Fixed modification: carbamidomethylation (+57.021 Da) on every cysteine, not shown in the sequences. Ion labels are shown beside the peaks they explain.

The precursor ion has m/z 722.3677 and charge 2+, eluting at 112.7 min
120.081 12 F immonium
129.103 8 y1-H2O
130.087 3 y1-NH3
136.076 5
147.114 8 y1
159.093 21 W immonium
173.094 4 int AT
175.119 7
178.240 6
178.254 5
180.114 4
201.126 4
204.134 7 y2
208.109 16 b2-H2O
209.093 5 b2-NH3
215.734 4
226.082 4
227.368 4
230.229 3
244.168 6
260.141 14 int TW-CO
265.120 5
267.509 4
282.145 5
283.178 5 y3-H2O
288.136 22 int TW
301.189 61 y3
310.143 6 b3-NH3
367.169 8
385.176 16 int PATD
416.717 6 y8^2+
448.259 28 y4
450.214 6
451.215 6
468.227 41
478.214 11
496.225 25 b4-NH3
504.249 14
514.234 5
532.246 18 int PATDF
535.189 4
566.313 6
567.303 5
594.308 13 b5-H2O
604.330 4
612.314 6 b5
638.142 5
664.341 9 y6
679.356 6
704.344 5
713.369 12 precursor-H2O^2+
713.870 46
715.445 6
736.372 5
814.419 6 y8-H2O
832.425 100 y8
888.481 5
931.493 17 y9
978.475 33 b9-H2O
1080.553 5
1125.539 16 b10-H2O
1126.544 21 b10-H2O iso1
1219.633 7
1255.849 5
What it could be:
1. QPTWVPATDFPGK - almost certain
Modified residues: none; Cleavages seen: 7 of 12; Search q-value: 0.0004; Source protein: Reticulon-like protein (ret-1, Q23188); Location: 14-26; Organism: Caenorhabditis elegans; Measured neutral mass: 1442.721 Da

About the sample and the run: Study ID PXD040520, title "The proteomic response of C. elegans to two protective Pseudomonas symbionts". Source organism: Caenorhabditis elegans. Experimental condition: material: whole body; genotype: wild type; treatment: Pseudomonas lurida MYb11; time: 12 h post L4 (young adult); medium: peptone-free medium plates. Proteins were digested with trypsin. Fragmentation by HCD; spectra measured on Orbitrap Fusion Lumos.